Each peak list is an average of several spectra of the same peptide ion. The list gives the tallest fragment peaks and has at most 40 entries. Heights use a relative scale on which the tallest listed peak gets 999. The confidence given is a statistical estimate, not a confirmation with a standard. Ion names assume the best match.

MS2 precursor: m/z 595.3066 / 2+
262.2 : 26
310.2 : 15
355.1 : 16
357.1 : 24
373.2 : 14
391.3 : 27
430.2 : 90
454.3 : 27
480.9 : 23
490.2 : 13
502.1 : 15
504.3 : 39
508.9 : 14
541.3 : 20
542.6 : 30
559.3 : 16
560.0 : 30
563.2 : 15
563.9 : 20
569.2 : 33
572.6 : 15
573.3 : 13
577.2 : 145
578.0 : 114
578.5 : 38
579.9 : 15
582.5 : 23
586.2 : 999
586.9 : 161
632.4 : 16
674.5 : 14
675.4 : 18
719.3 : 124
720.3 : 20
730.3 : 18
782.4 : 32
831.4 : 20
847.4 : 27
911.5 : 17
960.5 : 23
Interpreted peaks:
ion	m/z
y2	262.2
y3	391.3
y4	504.3
y6	719.3
y7	847.4
y8	960.5
y8(2+)	480.9
b4-NH3	454.3
b5-NH3	541.3
b7-NH3	782.4
prec-H2O(2+)	586.2
y6+i	720.3
ID: QTLQSQLEDK 0.99
Modified residues: none | Monoisotopic mass: 1188.5986 Da | Share of listed intensity explained: 59% | Stretches of unproven order: Q1-T2, S5-Q6, D9-K10

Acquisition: Sample: Schizosaccharomyces pombe. Peptide fragmentation: CID. Expect fragment mass errors of up to 0.5 m/z.